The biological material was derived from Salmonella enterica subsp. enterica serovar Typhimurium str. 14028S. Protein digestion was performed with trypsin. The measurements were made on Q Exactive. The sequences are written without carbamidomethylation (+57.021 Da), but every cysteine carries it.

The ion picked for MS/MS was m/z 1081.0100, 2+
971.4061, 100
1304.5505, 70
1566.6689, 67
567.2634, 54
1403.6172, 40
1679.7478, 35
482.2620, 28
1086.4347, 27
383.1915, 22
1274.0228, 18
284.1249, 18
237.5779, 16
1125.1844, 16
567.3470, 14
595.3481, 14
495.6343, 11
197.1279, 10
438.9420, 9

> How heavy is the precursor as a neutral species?
(m/z − 1.00728) × 2 = 2160.005 Da.

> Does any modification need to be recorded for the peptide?
Modifications to report: none.

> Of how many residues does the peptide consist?
Number of residues: 18.

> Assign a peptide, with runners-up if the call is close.
DAPVVLYVFADPFCPYCK
Reliability: 0.99

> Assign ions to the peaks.
mz,ion
567.2634,y4
971.4061,y7 +PFC
1086.4347,y8 +D
1304.5505,y10 +FA
1403.6172,y11 +V
1566.6689,y12 +Y
1679.7478,y13 +L
284.1249,b3 +DAP
383.1915,b4 +V
482.2620,b5 +V
595.3481,b6 +L
567.3470,a6
197.1279,int PV

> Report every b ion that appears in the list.
b3, b4, b5 and b6.

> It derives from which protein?
Thiol:disulfide interchange protein (dsbG, A0A0F6AY96, Salmonella typhimurium), residues 113 to 130 (not unique: other genes encoding it, 6).

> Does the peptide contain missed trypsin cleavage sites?
Count: 0.